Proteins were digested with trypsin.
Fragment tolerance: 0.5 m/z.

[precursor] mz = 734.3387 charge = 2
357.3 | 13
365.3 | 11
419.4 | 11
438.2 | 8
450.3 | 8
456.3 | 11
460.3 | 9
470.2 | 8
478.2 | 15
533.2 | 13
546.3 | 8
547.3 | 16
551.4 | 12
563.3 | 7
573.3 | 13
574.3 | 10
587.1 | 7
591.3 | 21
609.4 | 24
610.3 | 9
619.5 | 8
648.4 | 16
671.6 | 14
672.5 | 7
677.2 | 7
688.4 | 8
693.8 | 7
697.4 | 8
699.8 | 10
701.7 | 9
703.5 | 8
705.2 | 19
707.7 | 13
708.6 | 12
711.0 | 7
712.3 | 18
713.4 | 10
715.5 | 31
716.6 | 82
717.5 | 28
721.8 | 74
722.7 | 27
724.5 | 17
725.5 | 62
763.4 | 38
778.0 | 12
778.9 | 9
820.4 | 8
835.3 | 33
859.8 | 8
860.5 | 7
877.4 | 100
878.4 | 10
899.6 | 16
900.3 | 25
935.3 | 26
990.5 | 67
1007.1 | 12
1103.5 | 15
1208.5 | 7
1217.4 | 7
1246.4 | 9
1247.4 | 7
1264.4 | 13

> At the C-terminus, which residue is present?
Lysine, K.

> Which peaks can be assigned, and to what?
y4 (419.4), y5 (533.2), y6 (648.4), y7 (763.4), y8 (877.4), y9 (990.5), y10 (1103.5), y11 (1217.4), y11^2+ (609.4), b3 (365.3), b4 (478.2), b5 (591.3), b6 (705.2), b7 (820.4), b8 (935.3), b11 (1264.4), y8-NH3 (860.5), b4-H2O (460.3), b5-H2O (573.3), b6-NH3 (688.4), b11-H2O (1246.4), a4 (450.3), a5 (563.3), a6 (677.2), precursor-H2O^2+ (725.5), y8 isotope (878.4)

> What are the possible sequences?
SYNLLNDDNSQGK, 0.99

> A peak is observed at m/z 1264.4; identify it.
At m/z 1264.4: b11, corresponding to the first 11 residues (SYNLLNDDNSQ), charge 1+.

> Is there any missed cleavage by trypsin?
It has none.

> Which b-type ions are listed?
b3, b4, b5, b6, b7, b8 and b11.

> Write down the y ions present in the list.
y4, y5, y6, y7, y8, y9, y10 and y11.